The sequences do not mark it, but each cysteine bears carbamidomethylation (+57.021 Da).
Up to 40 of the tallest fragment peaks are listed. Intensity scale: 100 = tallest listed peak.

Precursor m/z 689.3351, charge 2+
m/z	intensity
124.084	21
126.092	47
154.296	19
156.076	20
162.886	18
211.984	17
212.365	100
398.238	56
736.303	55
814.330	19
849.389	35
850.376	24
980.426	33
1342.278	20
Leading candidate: INK(+42.01)MLSCAGADR
Conf.: 90%
Calculated monoisotopic mass: 1376.6541 Da | Precursor error: +1.2 ppm | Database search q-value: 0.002
Peaks accounted for: b3 at 398.238, y7 at 736.303, imm K(ac)-NH3 at 126.092, y8 at 849.389, y9 at 980.426

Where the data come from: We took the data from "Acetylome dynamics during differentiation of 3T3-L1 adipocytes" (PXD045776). Organism(s): Mus musculus. The sample was digested using trypsin. The instrument was Q Exactive HF.